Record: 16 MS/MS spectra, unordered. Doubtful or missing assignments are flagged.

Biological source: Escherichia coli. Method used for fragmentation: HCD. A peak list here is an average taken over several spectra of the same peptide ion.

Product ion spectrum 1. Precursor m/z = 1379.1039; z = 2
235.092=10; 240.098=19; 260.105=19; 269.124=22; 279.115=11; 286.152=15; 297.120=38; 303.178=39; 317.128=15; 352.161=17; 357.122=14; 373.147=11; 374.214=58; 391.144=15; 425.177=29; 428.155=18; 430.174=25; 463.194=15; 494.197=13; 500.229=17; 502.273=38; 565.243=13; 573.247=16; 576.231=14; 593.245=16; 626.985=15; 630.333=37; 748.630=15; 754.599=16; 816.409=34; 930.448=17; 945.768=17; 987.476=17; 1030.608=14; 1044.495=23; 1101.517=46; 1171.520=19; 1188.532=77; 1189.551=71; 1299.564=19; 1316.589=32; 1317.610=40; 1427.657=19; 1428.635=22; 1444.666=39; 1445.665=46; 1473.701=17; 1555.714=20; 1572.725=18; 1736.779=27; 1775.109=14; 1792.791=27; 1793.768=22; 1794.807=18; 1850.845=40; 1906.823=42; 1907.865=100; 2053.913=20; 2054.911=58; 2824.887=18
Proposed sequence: MMQGGAQFGGGYQQQSGGGNWQQAQR - 0.99
PTMs: none | Monoisotopic mass: 2756.1932 Da | Matched intensity: 57% | Cleavages seen: 18 of 25 | Residues the ladder does not order: M1-Q3, G4-A6, G11-Y12, Q25-R26
Fragment ions:
y2: 303.18
y3: 374.21
y4: 502.27
y5: 630.33
y6: 816.41
y7: 930.45
y8: 987.48
y9: 1044.50
y10: 1101.52
y11: 1188.53
y12: 1316.59
y13: 1444.67
y14: 1572.73
y16: 1792.79
y18: 1906.82
y19: 2053.91
b3: 391.14
b6: 576.23
y2-17: 286.15
y11-17: 1171.52
y12-17: 1299.56
y13-17: 1427.66
y14-17: 1555.71
a2: 235.09
int MQ: 260.11
int MQG: 317.13
y11+i: 1189.55
y12+i: 1317.61
y13+i: 1445.67
y16+i: 1793.77

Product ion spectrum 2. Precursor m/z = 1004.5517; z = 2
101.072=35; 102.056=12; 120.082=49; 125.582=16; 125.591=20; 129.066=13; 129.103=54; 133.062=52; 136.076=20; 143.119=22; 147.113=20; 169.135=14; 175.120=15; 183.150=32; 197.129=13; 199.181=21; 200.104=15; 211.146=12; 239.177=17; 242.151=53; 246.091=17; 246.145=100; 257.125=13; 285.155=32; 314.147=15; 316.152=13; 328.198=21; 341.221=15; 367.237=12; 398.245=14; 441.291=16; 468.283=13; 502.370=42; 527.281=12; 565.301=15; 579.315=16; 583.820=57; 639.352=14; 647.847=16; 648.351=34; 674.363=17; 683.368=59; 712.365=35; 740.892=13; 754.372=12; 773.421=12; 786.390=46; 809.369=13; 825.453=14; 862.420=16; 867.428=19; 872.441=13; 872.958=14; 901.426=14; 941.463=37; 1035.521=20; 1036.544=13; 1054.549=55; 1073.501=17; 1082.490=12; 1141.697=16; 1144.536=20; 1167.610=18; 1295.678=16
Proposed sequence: LPASVELDDLLQAGGIGLLN - 0.90
PTMs: none | Monoisotopic mass: 2007.0888 Da | Matched intensity: 21% | Cleavages seen: 5 of 19 | Residues the ladder does not order: L1-P2, A3-V5, E6-D8, D9-L18
Fragment ions:
y1: 133.06
y2: 246.15
b2: 211.15
b5: 468.28
b8: 825.45
y3-18: 341.22
y4-18: 398.25
b6-18: 579.32
a2: 183.15
Q immonium: 101.07
E immonium: 102.06

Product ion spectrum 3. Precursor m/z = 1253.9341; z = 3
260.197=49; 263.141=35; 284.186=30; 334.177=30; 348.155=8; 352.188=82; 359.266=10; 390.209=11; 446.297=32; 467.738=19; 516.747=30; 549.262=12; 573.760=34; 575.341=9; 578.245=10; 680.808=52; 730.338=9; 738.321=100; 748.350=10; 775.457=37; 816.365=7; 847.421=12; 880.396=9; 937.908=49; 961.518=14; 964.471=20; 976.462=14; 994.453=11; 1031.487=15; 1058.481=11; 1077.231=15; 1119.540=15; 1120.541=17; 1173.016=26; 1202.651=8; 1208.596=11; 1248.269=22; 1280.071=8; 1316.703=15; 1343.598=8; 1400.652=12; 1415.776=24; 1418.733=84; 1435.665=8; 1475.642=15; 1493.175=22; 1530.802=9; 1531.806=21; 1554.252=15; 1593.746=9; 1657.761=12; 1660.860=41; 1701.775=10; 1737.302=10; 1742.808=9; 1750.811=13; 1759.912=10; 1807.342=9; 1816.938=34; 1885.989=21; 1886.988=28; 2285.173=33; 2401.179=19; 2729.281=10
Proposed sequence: MFNRPNRN(deam)DVDDGVQDIQNDVNQLADSLESVLK - 0.60 or MFNRPN(deam)RNDVDDGVQDIQNDVNQLADSLESVLK - 0.35
Positional isomers that this scan does not fully resolve.
Fragment ions, taking the likeliest candidate:
y2: 260.20
y3: 359.27
y4: 446.30
y5: 575.34
y7: 775.46
y9: 961.52
y12: 1316.70
y13: 1415.78
y14: 1530.80
y17: 1885.99
y21: 2285.17
b4: 549.26
b8: 1031.49
b9(2+): 573.76
b11(2+): 680.81
b12: 1475.64
b12(2+): 738.32
b14(2+): 816.37
b15(2+): 880.40
b16(2+): 937.91
b17(2+): 994.45
b18(2+): 1058.48
b20(2+): 1173.02
b23(2+): 1343.60
b25(2+): 1435.67
b26(2+): 1493.18
b29(2+): 1657.76
b31(2+): 1750.81
b32(2+): 1807.34
precursor-17(3+): 1248.27
y17+i: 1886.99

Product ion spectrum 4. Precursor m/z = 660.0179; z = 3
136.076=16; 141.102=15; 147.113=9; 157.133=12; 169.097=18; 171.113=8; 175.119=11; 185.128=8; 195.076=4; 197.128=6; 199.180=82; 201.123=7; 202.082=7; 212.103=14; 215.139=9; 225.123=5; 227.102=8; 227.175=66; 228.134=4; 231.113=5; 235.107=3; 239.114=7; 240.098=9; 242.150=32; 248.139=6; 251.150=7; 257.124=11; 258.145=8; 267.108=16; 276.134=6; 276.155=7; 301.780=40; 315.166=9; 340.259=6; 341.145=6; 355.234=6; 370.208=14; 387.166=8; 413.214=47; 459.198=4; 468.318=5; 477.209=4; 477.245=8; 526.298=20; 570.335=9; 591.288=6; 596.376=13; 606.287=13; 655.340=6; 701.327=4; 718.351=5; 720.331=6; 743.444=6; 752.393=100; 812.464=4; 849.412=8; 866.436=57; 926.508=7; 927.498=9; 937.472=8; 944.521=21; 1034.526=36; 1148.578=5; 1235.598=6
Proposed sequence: LLLQQFSNPANPEIHEK - 0.99
PTMs: none | Monoisotopic mass: 1977.0320 Da | Matched intensity: 79% | Cleavages seen: 15 of 16 | Residues the ladder does not order: none
Fragment ions:
y1: 147.11
y2: 276.16
y3: 413.21
y4: 526.30
y5: 655.34
y6: 752.39
y7: 866.44
y8: 937.47
y9: 1034.53
y10: 1148.58
y11: 1235.60
b2: 227.18
b3: 340.26
b4: 468.32
b5: 596.38
b6: 743.44
b8: 944.52
y2-18: 258.15
y7-17: 849.41
b7-18: 812.46
b8-18: 926.51
b8-17: 927.50
a2: 199.18
int PA-28: 141.10
int PA: 169.10
int SN: 202.08
int NP: 212.10
int PE: 227.10
int FS: 235.11
int HE-28: 239.11
int LQ: 242.15
int QF-28: 248.14
int IH: 251.15
int QQ: 257.12
int HE: 267.11
int QF: 276.13
int NPE: 341.15
int LLQ: 355.23
int LQQ: 370.21
int QFSN: 477.21
int PEIH: 477.25
int PEIHE: 606.29

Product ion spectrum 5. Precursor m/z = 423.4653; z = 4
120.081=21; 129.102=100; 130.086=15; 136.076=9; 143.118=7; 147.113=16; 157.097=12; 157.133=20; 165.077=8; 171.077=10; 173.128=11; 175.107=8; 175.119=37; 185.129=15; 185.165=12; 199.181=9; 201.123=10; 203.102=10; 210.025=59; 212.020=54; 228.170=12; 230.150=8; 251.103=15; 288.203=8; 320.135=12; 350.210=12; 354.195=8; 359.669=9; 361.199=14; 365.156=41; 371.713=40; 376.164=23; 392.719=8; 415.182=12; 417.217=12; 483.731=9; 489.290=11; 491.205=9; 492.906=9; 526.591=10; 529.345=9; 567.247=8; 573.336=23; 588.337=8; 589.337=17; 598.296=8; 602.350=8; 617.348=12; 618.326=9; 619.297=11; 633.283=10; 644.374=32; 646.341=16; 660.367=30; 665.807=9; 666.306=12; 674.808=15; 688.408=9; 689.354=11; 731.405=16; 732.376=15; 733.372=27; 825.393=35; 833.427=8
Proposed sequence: LTKEEQESEQKWR - 0.90
PTMs: none | Monoisotopic mass: 1689.8322 Da | Matched intensity: 13% | Cleavages seen: 8 of 12 | Residues the ladder does not order: E4-E7, S8-E9
Fragment ions:
y1: 175.12
y2: 361.20
y3: 489.29
y4: 617.35
y6: 833.43
y6(2+): 417.22
y10(2+): 674.81
y11(3+): 492.91
y12(3+): 526.59
y10-17(2+): 666.31

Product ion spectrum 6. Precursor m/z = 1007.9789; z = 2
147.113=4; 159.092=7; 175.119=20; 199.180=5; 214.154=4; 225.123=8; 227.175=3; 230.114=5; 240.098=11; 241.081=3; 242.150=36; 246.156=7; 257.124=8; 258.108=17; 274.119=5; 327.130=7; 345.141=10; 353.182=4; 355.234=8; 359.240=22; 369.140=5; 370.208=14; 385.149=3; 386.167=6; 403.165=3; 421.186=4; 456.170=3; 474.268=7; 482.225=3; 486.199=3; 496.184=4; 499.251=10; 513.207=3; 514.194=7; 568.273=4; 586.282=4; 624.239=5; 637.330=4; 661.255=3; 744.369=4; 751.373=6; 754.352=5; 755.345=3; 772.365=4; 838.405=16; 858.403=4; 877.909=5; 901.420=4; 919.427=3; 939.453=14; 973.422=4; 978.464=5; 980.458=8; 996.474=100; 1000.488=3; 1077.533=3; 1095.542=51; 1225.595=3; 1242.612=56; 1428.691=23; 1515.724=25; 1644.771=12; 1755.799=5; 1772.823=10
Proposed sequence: LQQ(deam)ESWFVGTSNYDLAR - 0.98
PTMs: deamidation on Q3 | Monoisotopic mass: 2013.9432 Da | Matched intensity: 72% | Cleavages seen: 15 of 16 | Residues the ladder does not order: L1-Q2
Fragment ions:
y1: 175.12
y2: 246.16
y3: 359.24
y4: 474.27
y5: 637.33
y6: 751.37
y7: 838.41
y8: 939.45
y9: 996.47
y10: 1095.54
y11: 1242.61
y12: 1428.69
y13: 1515.72
y14: 1644.77
b2: 242.15
y9-18: 978.46
y10-18: 1077.53
y11-17: 1225.60
y15-18: 1755.80
b2-17: 225.12
b3-18: 353.18
b4-18: 482.23
a2: 214.15
int QQ(deam)-28: 230.11
int QQ(deam): 258.11
int SW: 274.12
int ESW-18: 385.15
int ESW: 403.17
int SWF: 421.19
W immonium: 159.09

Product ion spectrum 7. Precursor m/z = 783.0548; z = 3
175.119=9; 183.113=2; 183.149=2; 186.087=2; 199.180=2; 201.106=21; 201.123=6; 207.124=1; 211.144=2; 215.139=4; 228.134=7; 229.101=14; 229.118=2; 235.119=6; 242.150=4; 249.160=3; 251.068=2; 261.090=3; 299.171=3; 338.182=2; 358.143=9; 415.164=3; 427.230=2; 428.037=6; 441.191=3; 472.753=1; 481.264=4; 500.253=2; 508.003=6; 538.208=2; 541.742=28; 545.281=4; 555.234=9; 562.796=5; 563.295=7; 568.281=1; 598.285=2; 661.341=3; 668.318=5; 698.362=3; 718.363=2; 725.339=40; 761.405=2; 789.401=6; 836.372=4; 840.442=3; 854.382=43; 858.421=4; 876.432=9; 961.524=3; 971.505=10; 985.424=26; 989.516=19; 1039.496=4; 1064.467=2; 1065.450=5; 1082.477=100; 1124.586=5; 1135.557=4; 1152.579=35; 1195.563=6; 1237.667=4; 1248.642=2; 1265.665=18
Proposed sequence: LNAQPHGASLYLPM(ox)EGLNSYR - 0.99
PTMs: oxidation on M14 | Monoisotopic mass: 2346.1427 Da | Matched intensity: 32% | Cleavages seen: 12 of 20 | Residues the ladder does not order: L1-N2, P5-H6, P13-S19
Fragment ions:
y1: 175.12
y2: 338.18
b2: 228.13
b3: 299.17
b4: 427.23
b6: 661.34
b7: 718.36
b8: 789.40
b9: 876.43
b10: 989.52
b11: 1152.58
b12: 1265.67
b9-18: 858.42
b10-18: 971.51
b11-17: 1135.56
b11-17(2+): 568.28
b12-17: 1248.64
a8: 761.41
a10: 961.52
a11: 1124.59
a12: 1237.67
int SL-18: 183.11
int LP-28: 183.15
int NA: 186.09
int SL: 201.12
int PH-28: 207.12
int LP: 211.14
int PH: 235.12
int PHGASL: 563.30

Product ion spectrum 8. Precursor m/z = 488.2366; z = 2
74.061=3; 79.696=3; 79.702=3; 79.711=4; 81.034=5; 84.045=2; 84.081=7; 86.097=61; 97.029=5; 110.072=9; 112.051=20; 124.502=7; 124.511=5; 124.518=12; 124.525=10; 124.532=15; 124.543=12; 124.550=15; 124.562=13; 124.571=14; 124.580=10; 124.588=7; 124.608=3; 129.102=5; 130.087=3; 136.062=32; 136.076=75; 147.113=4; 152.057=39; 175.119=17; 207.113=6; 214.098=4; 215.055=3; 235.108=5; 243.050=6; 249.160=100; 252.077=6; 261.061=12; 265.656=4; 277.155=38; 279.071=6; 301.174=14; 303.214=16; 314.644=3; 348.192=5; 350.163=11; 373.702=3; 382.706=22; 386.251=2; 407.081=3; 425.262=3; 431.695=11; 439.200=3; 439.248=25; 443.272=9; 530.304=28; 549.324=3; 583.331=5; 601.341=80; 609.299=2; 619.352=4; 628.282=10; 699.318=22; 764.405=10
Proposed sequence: LYASGT(ph)KR - 0.75 or LYAS(ph)GTKR - 0.20
Positional isomers that this scan does not fully resolve.
Fragment ions, taking the likeliest candidate:
y1: 175.12
y2: 303.21
y5: 628.28
y5(2+): 314.64
y6: 699.32
y6(2+): 350.16
y7(2+): 431.70
b2: 277.16
b3: 348.19
y3-98: 386.25
y4-98: 443.27
y5-98: 530.30
y5-98(2+): 265.66
y6-98: 601.34
y6-98(2+): 301.17
y7-98: 764.41
y7-98(2+): 382.71
a2: 249.16
precursor-98(2+): 439.25
int YA-28: 207.11
int YA: 235.11
K-17 immonium: 84.08
L/I immonium: 86.10
Y immonium: 136.08

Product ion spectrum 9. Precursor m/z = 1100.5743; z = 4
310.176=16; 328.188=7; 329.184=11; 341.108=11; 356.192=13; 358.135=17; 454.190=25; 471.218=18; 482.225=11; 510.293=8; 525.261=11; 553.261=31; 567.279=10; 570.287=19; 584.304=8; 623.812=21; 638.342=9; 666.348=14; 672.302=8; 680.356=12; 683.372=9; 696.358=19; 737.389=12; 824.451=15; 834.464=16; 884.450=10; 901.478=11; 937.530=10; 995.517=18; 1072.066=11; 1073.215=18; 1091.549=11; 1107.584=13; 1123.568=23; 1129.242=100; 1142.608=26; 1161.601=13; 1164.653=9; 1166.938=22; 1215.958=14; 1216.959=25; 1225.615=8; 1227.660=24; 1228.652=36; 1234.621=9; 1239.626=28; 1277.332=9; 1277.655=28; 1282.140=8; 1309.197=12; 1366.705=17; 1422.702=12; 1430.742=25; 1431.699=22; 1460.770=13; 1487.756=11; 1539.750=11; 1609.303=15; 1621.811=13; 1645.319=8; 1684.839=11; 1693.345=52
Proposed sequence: LVDNGAIAFIPAPFLHAVRDELVC(cam)SQENGTVQIKGETVYK - 0.90
PTMs: carbamidomethylation on C24 | Monoisotopic mass: 4398.2682 Da | Matched intensity: 51% | Cleavages seen: 13 of 39 | Residues the ladder does not order: L1-D3, N4-A6, P11-A12, P13-T30, V31-Q32, G35-E36, T37-V38, Y39-K40
Fragment ions:
y2: 310.18
y4: 510.29
y6: 696.36
y7: 824.45
y8: 937.53
y10: 1164.65
y28(2+): 1609.30
y28(3+): 1073.22
y30(2+): 1693.35
y30(3+): 1129.24
y31(3+): 1166.94
y32(3+): 1215.96
y33(3+): 1239.63
y34(3+): 1277.33
b3: 328.19
b6: 570.29
b7: 683.37
b9: 901.48
y30-17(2+): 1684.84
b5-17: 482.23
b6-17: 553.26
b7-17: 666.35
b8-17: 737.39
b9-17: 884.45
int TVQ: 329.18
int NGAI: 356.19
int DNGA: 358.14
y34(3+)+i: 1277.66

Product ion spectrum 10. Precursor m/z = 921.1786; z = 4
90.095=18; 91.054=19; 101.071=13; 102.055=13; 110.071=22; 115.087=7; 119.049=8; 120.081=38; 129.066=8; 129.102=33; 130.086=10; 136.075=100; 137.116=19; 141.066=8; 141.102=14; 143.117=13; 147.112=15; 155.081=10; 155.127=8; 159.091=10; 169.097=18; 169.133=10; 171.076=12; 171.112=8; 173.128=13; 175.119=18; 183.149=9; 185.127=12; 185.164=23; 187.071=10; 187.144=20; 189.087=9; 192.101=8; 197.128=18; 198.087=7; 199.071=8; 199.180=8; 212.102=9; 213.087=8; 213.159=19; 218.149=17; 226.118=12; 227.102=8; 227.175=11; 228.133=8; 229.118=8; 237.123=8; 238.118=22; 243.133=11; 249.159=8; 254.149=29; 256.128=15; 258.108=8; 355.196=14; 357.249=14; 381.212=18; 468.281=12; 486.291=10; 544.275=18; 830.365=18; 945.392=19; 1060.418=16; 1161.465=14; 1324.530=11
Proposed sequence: LTGITLSTEAATDTGGTNPASIEGVYTDN(deam)GNDYYAK - 0.90
PTMs: deamidation on N29 | Monoisotopic mass: 3680.6853 Da | Matched intensity: 45% | Cleavages seen: 10 of 35 | Residues the ladder does not order: L1-T5, L6-V25, G30-D32
Fragment ions:
y1: 147.11
y2: 218.15
y3: 381.21
y4: 544.28
y7: 830.37
y8: 945.39
y9: 1060.42
y10: 1161.47
y11: 1324.53
b5: 486.29
y1-18: 129.10
y1-17: 130.09
b2-18: 197.13
b3-18: 254.15
b5-18: 468.28
a2: 187.14
int PAS-18: 238.12
int PAS: 256.13
E immonium: 102.06
Y immonium: 136.08

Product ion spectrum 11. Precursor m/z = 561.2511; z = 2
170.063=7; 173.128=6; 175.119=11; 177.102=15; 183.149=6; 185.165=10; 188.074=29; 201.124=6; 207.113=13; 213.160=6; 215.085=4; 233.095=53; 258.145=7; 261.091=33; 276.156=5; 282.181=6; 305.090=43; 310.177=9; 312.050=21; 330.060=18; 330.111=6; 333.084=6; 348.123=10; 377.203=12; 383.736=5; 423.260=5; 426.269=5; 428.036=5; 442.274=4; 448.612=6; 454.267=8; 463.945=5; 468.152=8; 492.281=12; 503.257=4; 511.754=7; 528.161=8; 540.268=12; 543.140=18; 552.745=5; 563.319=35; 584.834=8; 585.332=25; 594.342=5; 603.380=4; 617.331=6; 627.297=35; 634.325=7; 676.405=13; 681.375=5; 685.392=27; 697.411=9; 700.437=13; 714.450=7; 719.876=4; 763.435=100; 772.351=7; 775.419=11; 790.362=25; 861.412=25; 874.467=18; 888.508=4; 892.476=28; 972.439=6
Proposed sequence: MESLAS(ph)LYK - 0.99
PTMs: phosphorylation on S6 | Monoisotopic mass: 1120.4876 Da | Matched intensity: 38% | Cleavages seen: 4 of 8 | Residues the ladder does not order: M1-E2, L4-S6, Y8-K9
Fragment ions:
y2: 310.18
y3: 423.26
y7: 861.41
b2: 261.09
b3: 348.12
y4-98: 492.28
y5-98: 563.32
y6-98: 676.41
y7-98: 763.44
y8-98: 892.48
y8-18: 972.44
b3-18: 330.11
a2: 233.10

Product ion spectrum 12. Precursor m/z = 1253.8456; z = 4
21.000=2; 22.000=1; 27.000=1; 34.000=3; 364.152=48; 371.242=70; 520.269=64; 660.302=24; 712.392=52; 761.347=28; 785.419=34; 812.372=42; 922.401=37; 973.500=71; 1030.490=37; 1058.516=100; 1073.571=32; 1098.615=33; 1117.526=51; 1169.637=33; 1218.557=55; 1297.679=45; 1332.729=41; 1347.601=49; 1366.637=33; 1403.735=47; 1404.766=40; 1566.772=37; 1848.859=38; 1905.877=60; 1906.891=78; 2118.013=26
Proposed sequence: LVIDDGVNFVNQTSQTFDVIISDC(cam)TDPIGPGESLFTSAFYEGC(cam)KR - 0.90
PTMs: carbamidomethylation on C24 and carbamidomethylation on C43 | Monoisotopic mass: 5011.3532 Da | Matched intensity: 57% | Cleavages seen: 11 of 44 | Residues the ladder does not order: L1-V7, N8-F9, V10-I21, S22-D26, P27-I28, P30-F35, A38-F39, Y40-E41, G42-R45
Fragment ions:
y4: 520.27
y6: 812.37
y8: 1030.49
y9: 1117.53
y10: 1218.56
y16: 1848.86
y17: 1905.88
y19(2+): 1058.52
y24(2+): 1347.60
b7: 712.39
b9: 973.50
int TFD: 364.15
y17+i: 1906.89

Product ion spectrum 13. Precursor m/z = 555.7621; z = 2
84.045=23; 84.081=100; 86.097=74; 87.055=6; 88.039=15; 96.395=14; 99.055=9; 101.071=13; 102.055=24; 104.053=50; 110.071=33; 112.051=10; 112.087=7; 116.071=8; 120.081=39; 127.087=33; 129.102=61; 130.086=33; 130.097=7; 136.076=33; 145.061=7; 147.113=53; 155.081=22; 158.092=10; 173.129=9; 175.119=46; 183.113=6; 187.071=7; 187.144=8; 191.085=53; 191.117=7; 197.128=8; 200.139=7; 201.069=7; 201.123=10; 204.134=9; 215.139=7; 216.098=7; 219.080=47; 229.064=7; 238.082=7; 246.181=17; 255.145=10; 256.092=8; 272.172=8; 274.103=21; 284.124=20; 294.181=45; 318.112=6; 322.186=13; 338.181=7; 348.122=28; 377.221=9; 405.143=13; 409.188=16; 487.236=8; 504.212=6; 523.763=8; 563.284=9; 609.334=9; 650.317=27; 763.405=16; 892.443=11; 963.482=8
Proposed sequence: M(ox)AEISGEMVK - 0.99
PTMs: oxidation on M1 | Monoisotopic mass: 1109.5097 Da | Matched intensity: 59% | Cleavages seen: 8 of 9 | Residues the ladder does not order: G6-E7
Fragment ions:
y1: 147.11
y2: 246.18
y3: 377.22
y5: 563.28
y6: 650.32
y7: 763.41
y8: 892.44
y9: 963.48
b2: 219.08
b3: 348.12
y1-18: 129.10
y1-17: 130.09
b2-64: 155.08
b2-18: 201.07
b3-64: 284.12
a2: 191.09
precursor-64(2+): 523.76
int SGE-18: 256.09
int SGE: 274.10
int GEM: 318.11
int SGEM: 405.14
E-18 immonium: 84.05
K-17 immonium: 84.08
L/I immonium: 86.10
E immonium: 102.06
M immonium: 104.05

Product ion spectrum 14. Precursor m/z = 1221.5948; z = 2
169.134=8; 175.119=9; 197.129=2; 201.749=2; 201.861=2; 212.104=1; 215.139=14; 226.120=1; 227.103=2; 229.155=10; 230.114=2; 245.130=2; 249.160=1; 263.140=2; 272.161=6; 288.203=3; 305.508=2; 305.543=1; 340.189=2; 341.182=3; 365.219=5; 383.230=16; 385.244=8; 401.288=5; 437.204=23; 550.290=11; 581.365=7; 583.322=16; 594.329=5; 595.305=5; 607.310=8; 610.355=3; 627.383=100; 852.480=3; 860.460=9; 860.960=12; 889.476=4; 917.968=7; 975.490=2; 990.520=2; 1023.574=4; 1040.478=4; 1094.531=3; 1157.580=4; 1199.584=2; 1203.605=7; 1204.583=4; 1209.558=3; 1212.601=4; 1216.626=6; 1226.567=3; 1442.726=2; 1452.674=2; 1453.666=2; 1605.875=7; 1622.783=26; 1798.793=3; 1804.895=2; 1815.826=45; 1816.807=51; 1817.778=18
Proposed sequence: LYSEDDFLSRPEFTDPEILR - 0.90
PTMs: none | Monoisotopic mass: 2441.1751 Da | Matched intensity: 53% | Cleavages seen: 9 of 19 | Residues the ladder does not order: L1-E4, F7-R10, P11-E12, F13-D15, P16-E17
Fragment ions:
y1: 175.12
y2: 288.20
y3: 401.29
y5: 627.38
y8: 990.52
y10: 1216.63
y14(2+): 860.46
y15(2+): 917.97
y16(2+): 975.49
b10: 1226.57
b12: 1452.67
b15: 1815.83
y5-17: 610.36
y10-17: 1199.58
y12-17: 1442.73
b10-17: 1209.56
b15-17: 1798.79
a2: 249.16
precursor-18(2+): 1212.60
int PEI: 340.19
y14(2+)+i: 860.96
b12+i: 1453.67
b15+i: 1816.81

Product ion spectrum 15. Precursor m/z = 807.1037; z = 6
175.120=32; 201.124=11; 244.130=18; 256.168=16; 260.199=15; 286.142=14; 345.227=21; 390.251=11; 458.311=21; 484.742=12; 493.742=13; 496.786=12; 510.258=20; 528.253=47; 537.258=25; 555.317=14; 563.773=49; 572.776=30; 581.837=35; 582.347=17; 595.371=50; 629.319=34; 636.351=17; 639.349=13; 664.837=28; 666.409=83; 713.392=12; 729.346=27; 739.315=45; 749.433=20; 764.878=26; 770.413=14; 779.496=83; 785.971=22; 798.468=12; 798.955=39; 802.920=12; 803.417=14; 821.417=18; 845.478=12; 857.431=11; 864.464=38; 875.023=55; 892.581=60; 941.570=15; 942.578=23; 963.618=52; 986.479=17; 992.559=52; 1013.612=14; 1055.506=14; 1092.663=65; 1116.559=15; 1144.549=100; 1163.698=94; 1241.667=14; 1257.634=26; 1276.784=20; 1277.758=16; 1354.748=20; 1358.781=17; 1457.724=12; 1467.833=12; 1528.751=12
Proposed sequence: M(ox)LLDSVEPLPLVEVVKSWHGRRPM(ox)AVGTGSESAIAEALLAHLGLR - 0.85
PTMs: oxidation on M1 and oxidation on M24 | Monoisotopic mass: 4836.5783 Da | Matched intensity: 36% | Cleavages seen: 11 of 44 | Residues the ladder does not order: M1-A33, G43-L44
Fragment ions:
y1: 175.12
y3: 345.23
y4: 458.31
y5: 595.37
y6: 666.41
y7: 779.50
y7(2+): 390.25
y8: 892.58
y9: 963.62
y10: 1092.66
y11: 1163.70
y11(2+): 582.35
y12: 1276.78
y17-18(2+): 845.48
int AIA: 256.17

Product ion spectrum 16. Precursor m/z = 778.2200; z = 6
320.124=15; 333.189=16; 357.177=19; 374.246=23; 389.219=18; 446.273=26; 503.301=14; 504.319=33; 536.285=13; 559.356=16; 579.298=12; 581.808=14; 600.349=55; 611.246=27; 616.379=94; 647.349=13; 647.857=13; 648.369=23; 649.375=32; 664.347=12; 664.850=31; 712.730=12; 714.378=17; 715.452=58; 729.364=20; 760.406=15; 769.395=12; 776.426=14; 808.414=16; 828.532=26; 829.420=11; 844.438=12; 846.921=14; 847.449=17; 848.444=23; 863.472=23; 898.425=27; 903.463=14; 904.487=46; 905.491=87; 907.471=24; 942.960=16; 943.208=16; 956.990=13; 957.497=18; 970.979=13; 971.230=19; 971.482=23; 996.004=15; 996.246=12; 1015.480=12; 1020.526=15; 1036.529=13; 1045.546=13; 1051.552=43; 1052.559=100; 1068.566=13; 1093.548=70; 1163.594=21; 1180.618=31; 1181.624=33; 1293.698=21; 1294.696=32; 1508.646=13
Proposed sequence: LNEAEQVLDMFGDHFGLNIVHVPAEDRFLSALAGENDPEAKR - 0.60
Fragment ions:
y3: 374.25
y4: 503.30
y5: 600.35
y7: 829.42
y9: 1015.48
y20(2+): 1093.55
y20(3+): 729.36
b3: 357.18